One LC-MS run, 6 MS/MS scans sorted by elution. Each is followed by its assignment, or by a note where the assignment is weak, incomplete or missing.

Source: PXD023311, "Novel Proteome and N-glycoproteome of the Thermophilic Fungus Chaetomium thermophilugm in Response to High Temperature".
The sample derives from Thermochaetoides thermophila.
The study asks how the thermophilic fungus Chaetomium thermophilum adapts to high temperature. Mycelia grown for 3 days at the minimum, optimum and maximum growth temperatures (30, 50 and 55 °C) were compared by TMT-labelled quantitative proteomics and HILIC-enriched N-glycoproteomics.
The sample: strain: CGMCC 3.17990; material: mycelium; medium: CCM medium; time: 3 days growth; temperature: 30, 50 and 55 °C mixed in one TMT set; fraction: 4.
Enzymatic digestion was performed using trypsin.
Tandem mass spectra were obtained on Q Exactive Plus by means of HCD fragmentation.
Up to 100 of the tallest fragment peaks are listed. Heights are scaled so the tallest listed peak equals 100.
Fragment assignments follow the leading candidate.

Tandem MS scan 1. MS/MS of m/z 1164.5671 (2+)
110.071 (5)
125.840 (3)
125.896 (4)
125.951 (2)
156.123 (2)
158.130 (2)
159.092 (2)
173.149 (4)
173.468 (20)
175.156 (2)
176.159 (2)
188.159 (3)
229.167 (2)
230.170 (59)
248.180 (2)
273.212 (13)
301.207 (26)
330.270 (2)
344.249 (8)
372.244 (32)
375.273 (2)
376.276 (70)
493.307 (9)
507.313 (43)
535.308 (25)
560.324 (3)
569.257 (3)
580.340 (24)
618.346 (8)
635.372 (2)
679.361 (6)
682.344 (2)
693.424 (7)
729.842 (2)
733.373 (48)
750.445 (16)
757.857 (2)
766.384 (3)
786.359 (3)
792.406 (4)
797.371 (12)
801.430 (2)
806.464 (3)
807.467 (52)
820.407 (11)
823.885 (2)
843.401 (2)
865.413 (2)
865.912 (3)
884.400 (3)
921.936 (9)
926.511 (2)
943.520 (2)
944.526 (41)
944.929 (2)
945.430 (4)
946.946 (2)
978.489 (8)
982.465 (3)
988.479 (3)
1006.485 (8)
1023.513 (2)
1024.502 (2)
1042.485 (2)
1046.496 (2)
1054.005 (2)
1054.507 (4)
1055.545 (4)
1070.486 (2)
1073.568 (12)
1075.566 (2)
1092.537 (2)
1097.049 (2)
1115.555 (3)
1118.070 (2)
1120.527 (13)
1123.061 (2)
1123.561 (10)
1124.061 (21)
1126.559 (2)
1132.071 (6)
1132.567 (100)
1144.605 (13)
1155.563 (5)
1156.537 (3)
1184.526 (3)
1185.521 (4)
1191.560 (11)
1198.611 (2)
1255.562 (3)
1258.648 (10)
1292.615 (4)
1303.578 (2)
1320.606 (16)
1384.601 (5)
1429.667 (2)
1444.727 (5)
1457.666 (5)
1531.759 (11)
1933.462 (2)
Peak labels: y1 +K[TMT6plex] 376.276; b1 +[TMT6plex]-A 301.207; b2 +A 372.244; b3 +Y 535.308; b4 +M[Oxidation] 682.344; b5 +D 797.371; b6 +S 884.400; b7 +W 1070.486; b8 +N 1184.526; b9 +A 1255.562; b10 +E 1384.601; y3-H2O 560.324; b4-CH4SO 618.346; b5-CH4SO 733.373; b6-CH4SO 820.407; b7-CH4SO 1006.485; b8-CH4SO 1120.527; b9-CH4SO 1191.560; b10-CH4SO 1320.606; b11-CH4SO 1457.666; a1 273.212; a2 344.249; a3 507.313; a7 1042.485; a8 1156.537; imm. H 110.071; imm. W 159.092; cleaved tag 230.170; b8 isotope 1185.521
Leading candidate: [TMT6plex]-AAYM[Oxidation]DSWNAEHGGISN[Deamidated]K[TMT6plex] isolated at M+2
ID confidence: 80%
Alternative assignments: [TMT6plex]-AAYM[Oxidation]DSWNAEHGGISNK[TMT6plex] isolated at M+3, probability 5%

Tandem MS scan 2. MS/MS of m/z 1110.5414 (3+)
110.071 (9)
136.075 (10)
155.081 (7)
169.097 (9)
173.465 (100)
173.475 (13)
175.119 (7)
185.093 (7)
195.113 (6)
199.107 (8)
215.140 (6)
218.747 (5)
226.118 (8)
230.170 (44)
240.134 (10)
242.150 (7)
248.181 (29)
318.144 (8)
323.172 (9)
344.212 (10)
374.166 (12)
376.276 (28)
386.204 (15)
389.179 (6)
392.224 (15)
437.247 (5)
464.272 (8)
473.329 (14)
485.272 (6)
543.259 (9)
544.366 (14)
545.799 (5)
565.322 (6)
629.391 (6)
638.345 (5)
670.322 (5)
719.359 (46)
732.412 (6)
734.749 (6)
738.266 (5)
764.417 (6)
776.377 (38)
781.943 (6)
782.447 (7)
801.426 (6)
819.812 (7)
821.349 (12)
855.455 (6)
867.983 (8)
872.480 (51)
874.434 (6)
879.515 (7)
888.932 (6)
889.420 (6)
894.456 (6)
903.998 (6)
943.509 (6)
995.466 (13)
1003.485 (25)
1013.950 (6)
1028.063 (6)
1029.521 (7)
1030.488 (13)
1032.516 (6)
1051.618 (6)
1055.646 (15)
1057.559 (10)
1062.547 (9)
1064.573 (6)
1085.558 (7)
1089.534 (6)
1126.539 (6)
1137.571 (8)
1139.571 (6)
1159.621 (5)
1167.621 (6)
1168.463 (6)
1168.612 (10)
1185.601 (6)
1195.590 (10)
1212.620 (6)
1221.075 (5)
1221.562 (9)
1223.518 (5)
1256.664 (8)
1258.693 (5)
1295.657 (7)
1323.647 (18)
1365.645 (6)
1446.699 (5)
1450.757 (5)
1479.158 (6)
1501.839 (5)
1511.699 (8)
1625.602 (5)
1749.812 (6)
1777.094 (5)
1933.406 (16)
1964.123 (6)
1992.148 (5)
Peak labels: y1 +K[TMT6plex] 376.276; y6 872.480; y7 +A 943.509; y9 +GG 1057.559; y10 +Q 1185.601; y17++ 1003.485; b2 +[TMT6plex]-GG 344.212; b5 +PYD 719.359; b6 +G 776.377; b10 1195.590; b11 +Q 1323.647; y6-NH3 855.455; y10-NH3 1168.612; y12-NH3 1446.699; a11 1295.657; internal-GAP 226.118; internal-GPY 318.144; internal-PPQ 323.172; internal-PPYGQ 543.259; imm. Y 136.075; cleaved tag 230.170
Leading candidate: [TMT6plex]-GGPYDGPPPQQPPYGQYDQGGAPGNNNK[TMT6plex] isolated at M+1
ID confidence: 90%
Alternative assignments: none in contention

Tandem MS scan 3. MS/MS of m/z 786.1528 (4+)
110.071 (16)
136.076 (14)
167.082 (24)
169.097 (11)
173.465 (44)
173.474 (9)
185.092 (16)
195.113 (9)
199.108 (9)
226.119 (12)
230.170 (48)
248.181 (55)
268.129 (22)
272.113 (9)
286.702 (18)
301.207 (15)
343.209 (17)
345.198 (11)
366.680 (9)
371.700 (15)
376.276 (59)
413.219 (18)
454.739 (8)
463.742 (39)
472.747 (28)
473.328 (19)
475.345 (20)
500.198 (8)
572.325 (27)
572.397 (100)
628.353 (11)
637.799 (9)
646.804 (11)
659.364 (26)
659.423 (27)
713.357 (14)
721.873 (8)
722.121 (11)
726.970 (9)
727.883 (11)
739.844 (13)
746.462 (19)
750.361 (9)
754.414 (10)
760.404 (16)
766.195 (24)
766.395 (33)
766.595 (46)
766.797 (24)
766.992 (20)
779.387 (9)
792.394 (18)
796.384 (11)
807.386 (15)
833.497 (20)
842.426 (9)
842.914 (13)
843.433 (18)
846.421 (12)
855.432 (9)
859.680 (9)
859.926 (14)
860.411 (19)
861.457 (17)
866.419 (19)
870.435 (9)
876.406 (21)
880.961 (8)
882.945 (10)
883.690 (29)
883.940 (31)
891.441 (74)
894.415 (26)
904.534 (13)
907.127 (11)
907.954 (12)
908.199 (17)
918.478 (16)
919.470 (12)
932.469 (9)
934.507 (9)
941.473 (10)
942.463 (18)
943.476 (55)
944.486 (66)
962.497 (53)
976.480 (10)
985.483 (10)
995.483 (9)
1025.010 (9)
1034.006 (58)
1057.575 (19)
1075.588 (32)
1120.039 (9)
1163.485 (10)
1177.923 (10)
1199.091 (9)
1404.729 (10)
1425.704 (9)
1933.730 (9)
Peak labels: y1 +K[TMT6plex] 376.276; y2 +V 475.345; y3 +P 572.397; y3++ 286.702; y4 +S 659.423; y5 +S 746.462; y6 +S 833.497; y7 +A 904.534; y12 1425.704; y12++ 713.357; y14++ +SA 792.394; y15++ +T 842.914; y16++ +P 891.441; y18++ +ST 985.483; y19++ +P 1034.006; b1 +[TMT6plex]-D 345.198; b3 +QV 572.325; b4 +S 659.364; b5 +T 760.404; b6 +T 861.457; b7 +T 962.497; b8 +L 1075.588; y18-H2O++ 976.480; y19-H2O++ 1025.010; b6-H2O 843.433; b7-H2O 944.486; b8-H2O 1057.575; a7 934.507; cleaved tag 230.170
Leading candidate: [TMT6plex]-DQVSTTTLPSTPTSAPDSAEASSSPVK[TMT6plex] + a sodium ion in place of a proton (+21.982 Da) (site open)
ID confidence: 90%
Alternative assignments: none in contention

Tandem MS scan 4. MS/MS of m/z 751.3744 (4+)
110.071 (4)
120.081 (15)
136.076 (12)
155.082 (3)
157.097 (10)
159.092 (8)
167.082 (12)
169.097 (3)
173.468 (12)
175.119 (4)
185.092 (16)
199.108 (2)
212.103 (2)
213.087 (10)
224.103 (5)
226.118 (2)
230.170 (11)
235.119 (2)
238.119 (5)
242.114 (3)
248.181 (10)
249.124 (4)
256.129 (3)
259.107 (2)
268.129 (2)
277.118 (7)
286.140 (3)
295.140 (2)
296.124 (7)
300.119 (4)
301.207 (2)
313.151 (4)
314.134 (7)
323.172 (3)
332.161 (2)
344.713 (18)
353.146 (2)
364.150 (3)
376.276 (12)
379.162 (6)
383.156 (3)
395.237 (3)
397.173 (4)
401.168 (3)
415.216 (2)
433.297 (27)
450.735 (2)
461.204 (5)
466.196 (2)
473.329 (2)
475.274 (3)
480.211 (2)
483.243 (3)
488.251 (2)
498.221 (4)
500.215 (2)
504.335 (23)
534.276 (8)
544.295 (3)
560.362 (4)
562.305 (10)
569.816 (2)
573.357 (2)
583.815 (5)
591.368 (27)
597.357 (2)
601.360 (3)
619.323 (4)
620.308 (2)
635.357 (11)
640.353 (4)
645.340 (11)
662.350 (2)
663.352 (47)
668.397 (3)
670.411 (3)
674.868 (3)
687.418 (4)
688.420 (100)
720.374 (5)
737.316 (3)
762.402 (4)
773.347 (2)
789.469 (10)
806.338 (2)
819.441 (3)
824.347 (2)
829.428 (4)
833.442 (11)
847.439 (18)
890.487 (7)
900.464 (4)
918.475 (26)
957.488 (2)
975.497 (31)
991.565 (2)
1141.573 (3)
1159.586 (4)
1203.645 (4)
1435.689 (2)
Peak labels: y1 +K[TMT6plex] 376.276; y2 +G 433.297; y3 +A 504.335; y4 +S 591.368; y5 +P 688.420; y5++ 344.713; y6 +T 789.469; y6++ 395.237; y8 +TT 991.565; y10 +PD 1203.645; b3 +[TMT6plex]-TGS 475.274; b4 +S 562.305; b5 +T 663.352; b7 +PS 847.439; b8 +A 918.475; b9 +G 975.497; b11 +PS 1159.586; b13 +FE 1435.689; y4-H2O 573.357; y5-H2O 670.411; b4-H2O 544.295; b5-H2O 645.340; b7-H2O 829.428; b8-H2O 900.464; b9-H2O 957.488; b11-H2O 1141.573; a5 635.357; a7 819.441; internal-GP 155.082; internal-PS-CO 157.097; internal-PS-H2O 167.082; internal-PS 185.092; internal-TP 199.108; internal-PD 213.087; internal-GPS-H2O 224.103; internal-AGP 226.118; internal-PSA-H2O 238.119; internal-GPS 242.114; internal-FE-CO 249.124; internal-PSA 256.129; internal-FE-H2O 259.107; internal-STP-H2O 268.129; internal-FE 277.118; internal-STP 286.140; internal-ESP-H2O 296.124; internal-SPD 300.119; internal-PSAG 313.151; internal-ESP 314.134; internal-PSF 332.161; internal-SFE 364.150; internal-SPDT 401.168; internal-PSFE 461.204; internal-PSFEFE 737.316; imm. F 120.081; cleaved tag 230.170
Leading candidate: [TMT6plex]-TGSSTPSAGPSFEFESPDTTTPSAGK[TMT6plex] isolated at M+1
ID confidence: 99%
Alternative assignments: none in contention

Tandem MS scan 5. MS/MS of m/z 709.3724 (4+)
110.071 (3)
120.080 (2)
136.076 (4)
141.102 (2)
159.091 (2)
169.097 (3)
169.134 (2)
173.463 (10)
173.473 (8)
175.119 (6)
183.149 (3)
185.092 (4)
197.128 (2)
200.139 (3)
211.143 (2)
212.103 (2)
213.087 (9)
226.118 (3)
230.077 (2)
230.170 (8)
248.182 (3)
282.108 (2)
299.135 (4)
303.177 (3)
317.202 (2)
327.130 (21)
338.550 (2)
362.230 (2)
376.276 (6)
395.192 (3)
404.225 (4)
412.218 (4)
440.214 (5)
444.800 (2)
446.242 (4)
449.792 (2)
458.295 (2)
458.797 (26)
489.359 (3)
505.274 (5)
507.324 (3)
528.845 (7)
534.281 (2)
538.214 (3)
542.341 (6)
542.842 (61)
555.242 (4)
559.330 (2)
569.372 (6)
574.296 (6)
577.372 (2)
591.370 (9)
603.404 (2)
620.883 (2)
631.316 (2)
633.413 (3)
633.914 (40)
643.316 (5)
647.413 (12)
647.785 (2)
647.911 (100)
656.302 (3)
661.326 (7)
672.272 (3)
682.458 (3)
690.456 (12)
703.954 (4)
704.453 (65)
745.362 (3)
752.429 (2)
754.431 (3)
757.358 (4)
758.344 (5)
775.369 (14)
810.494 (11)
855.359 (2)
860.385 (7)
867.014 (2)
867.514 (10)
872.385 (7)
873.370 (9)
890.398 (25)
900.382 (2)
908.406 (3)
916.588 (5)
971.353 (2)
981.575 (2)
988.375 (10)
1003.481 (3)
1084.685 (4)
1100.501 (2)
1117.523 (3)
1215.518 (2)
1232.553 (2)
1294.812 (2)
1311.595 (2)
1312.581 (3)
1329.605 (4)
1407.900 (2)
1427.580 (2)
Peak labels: y1 +R 175.119; y2 +Q 303.177; y3 +T 404.225; y4 +T 505.274; y5 +S[Phospho] 672.272; y8 +DNS 988.375; y12 1427.580; b1 +[TMT6plex]-S 317.202; b2 +E 446.242; b3 +L 559.330; b4 +K[TMT6plex] 916.588; b4++ 458.797; b5++ +P 507.324; b6 +A 1084.685; b6++ 542.842; b7++ +P 591.370; b8 +I 1294.812; b8++ 647.911; b9 +L 1407.900; b9++ 704.453; b11++ +PD 810.494; b12++ +N 867.514; b14++ +ID 981.575; y5-H3PO4 574.296; y6-H3PO4 661.326; y7-H3PO4 775.369; y8-H3PO4 890.398; y8-NH3 971.353; y9-H3PO4 1003.481; y10-H3PO4 1117.523; y11-H3PO4 1232.553; y12-H3PO4 1329.605; b4-H2O++ 449.792; internal-PA-CO 141.102; internal-PA 169.097; internal-PI-CO 183.149; internal-PD-CO 185.092; internal-PI 211.143; internal-PD 213.087; internal-DN 230.077; internal-PDN 327.130; internal-LPDN 440.214; internal-PDNID 555.242; cleaved tag 230.170
Leading candidate: [TMT6plex]-SELK[TMT6plex]PAPILPDNIDNSS[Phospho]TTQR
ID confidence: 95%
Alternative assignments: none in contention

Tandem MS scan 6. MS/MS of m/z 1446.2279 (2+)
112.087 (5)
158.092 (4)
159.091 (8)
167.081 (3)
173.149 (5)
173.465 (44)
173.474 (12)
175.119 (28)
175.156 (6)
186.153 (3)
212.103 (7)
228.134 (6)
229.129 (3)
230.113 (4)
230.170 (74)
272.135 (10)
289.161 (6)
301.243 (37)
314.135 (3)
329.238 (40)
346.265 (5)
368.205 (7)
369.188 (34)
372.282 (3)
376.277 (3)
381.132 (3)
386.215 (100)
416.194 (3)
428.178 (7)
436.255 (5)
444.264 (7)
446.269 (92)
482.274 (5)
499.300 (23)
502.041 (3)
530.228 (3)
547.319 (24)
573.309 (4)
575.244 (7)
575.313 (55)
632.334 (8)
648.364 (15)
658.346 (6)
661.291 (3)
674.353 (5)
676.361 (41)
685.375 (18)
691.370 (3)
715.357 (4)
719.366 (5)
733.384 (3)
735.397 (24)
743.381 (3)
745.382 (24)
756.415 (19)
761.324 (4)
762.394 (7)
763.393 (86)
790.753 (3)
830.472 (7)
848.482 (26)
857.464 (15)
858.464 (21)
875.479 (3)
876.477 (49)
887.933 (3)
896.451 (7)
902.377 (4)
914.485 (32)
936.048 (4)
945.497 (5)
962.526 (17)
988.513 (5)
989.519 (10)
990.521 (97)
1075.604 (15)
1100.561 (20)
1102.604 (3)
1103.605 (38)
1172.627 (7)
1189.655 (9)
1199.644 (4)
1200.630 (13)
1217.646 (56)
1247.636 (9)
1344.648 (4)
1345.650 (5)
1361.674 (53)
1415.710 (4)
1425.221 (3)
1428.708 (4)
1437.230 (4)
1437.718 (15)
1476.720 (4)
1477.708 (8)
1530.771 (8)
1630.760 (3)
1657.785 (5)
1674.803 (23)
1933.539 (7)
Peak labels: y1 +R 175.119; y2 +N 289.161; y3 +P 386.215; y4 +I 499.300; y5 +W 685.375; y6 +A 756.415; y7 +T 857.464; y8 +G 914.485; y9 +W 1100.561; y10 +F 1247.636; y11 +N 1361.674; y14 +PTD 1674.803; b1 +[TMT6plex]-V 329.238; b2 +N[Deamidated] 444.264; b3 +E 573.309; b4 +T 674.353; b7 +SIN 988.513; y1-NH3 158.092; y2-NH3 272.135; y3-H2O 368.205; y3-NH3 369.188; y4-NH3 482.274; y11-NH3 1344.648; y14-NH3 1657.785; b5-H2O 743.381; a1 301.243; internal-GTA-H2O 212.103; internal-GTA 230.113; internal-PTD 314.135; internal-WGTA 416.194; internal-NPTD 428.178; internal-PTDNF 575.244; internal-PTDNFW 761.324; imm. R-NH3 112.087; imm. W 159.091; cleaved tag 230.170; y7 isotope 858.464; b7 isotope 989.519; b7 2nd isotope 990.521; y11-NH3 isotope 1345.650
Leading candidate: [TMT6plex]-VN[Deamidated]ETSINLNPTDNFWGTAWIPNR isolated at M+2
ID confidence: 90%
Alternative assignments: none in contention